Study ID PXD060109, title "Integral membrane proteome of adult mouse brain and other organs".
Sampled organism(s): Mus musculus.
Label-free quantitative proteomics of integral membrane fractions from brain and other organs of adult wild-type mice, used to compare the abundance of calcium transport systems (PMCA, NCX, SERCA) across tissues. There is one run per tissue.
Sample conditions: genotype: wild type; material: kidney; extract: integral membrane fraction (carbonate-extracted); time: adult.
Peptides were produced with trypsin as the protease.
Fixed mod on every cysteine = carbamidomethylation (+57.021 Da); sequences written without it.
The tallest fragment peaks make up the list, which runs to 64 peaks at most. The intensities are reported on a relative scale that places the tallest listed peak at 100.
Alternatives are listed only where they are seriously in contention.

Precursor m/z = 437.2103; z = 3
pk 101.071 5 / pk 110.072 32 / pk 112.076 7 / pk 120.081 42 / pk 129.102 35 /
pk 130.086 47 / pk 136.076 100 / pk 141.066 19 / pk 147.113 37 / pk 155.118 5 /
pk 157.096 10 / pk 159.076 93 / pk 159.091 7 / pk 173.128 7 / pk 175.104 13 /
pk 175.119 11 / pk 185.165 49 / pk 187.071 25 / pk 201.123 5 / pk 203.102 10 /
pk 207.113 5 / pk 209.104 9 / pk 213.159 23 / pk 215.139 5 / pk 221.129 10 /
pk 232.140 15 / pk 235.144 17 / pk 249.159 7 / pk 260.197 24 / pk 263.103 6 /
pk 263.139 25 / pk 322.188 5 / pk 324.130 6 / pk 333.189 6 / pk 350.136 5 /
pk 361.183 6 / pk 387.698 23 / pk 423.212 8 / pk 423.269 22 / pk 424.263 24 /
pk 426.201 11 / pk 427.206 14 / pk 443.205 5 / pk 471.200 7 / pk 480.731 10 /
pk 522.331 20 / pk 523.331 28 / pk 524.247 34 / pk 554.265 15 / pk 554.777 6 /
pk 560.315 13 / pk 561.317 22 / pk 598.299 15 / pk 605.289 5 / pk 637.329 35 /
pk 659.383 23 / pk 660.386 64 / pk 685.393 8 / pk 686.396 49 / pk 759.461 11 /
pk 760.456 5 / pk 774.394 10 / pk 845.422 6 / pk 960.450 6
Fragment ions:
110.072,immonium H
120.081,immonium F
136.076,immonium Y
175.119,y1
203.102,b2
232.140,y2
322.188,internal-AHI
324.130,internal-DAH
350.136,internal-YEG
361.183,y3
387.698,y6++
423.212,y7++
471.200,internal-FDAH
480.731,y8++
524.247,y4
554.265,y9++
637.329,y5
774.394,y6
845.422,y7
960.450,y8
Best match: TTFDAHIYEGR [high, 99%]
Modifications: none
Chemical formula: C58H84N16O19
Theoretical neutral mass: 1308.6099 Da
Share of listed intensity explained: 31%
Protein match: Protein kinase C delta type (Prkcd, P28867)
Measured neutral mass: 1308.609 Da
Order not fixed by the main ion series: none